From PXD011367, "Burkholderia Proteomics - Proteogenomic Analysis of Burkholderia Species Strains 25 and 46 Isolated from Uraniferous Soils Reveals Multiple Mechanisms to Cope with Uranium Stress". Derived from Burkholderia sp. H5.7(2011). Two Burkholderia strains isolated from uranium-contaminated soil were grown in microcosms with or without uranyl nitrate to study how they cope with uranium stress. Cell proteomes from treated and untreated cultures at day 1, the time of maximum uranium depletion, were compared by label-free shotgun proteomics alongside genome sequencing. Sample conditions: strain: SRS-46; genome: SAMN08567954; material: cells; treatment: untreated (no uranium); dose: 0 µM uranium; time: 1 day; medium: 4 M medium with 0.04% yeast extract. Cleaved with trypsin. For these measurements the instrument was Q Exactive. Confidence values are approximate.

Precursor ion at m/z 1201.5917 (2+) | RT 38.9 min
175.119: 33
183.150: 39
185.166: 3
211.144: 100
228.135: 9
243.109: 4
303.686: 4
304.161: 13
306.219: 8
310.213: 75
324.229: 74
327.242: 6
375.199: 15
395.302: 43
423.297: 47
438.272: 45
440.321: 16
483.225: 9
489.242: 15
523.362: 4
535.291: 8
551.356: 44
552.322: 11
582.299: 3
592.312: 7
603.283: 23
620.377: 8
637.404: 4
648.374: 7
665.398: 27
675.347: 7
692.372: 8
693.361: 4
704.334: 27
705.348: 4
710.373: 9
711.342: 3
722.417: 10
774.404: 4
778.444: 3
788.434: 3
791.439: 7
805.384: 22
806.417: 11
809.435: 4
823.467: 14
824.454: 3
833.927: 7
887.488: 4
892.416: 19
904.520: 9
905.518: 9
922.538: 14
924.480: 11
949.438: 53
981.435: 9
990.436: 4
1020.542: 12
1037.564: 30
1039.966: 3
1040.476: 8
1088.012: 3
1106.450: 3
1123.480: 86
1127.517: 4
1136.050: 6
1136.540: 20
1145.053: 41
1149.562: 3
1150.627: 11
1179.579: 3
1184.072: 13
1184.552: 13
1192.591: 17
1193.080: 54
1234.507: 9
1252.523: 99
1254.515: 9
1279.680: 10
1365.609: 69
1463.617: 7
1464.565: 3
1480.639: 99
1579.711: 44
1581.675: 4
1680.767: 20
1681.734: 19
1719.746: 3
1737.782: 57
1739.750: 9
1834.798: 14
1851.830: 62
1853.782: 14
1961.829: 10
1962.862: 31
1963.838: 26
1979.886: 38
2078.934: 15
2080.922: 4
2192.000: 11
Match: IPLVQNGTVDIEC[Propionamide]GSTTNNAER
Assignment confidence: very likely
Formula: C98H164N30O38S | Theoretical neutral mass: 2401.1544 Da | Matched intensity: 85% | Backbone bonds with an ion: 21 of 21 | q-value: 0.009 | Observed mass: 2401.169 Da
Peaks accounted for: 175.119 (y1); 183.150 (a2); 211.144 (b2); 228.135 (int(VQ)); 243.109 (int(QN)); 304.161 (y2); 306.219 (b3-H2O); 310.213 (int(PLV)); 324.229 (b3); 375.199 (y3); 395.302 (a4); 423.297 (b4); 438.272 (int(PLVQ)); 489.242 (y4); 523.362 (a5); 551.356 (b5); 603.283 (y5); 637.404 (a6); 648.374 (b6-NH3); 665.398 (b6); 704.334 (y6); 722.417 (b7); 805.384 (y7); 823.467 (b8); 892.416 (y8); 904.520 (b9-H2O); 905.518 (b9-NH3); 922.538 (b9); 949.438 (y9); 981.435 (y18-H2O(2+)); 990.436 (y18(2+)); 1020.542 (b10-NH3); 1037.564 (b10); 1039.966 (y19(2+)); 1040.476 (y19(2+) M+1); 1088.012 (y20-NH3(2+)); 1106.450 (y10-NH3); 1123.480 (y10); 1136.050 (y21-H2O(2+)); 1136.540 (y21-NH3(2+)); 1145.053 (y21(2+)); 1150.627 (b11); 1192.591 (precursor-H2O(2+)); 1193.080 (precursor-NH3(2+)); 1234.507 (y11-H2O); 1252.523 (y11); 1279.680 (b12); 1365.609 (y12); 1463.617 (y13-NH3); 1480.639 (y13); 1579.711 (y14); 1680.767 (y15); 1719.746 (y16-H2O); 1737.782 (y16); 1834.798 (y17-NH3); 1851.830 (y17); 1961.829 (y18-H2O); 1962.862 (y18-NH3); 1979.886 (y18); 2078.934 (y19); 2192.000 (y20)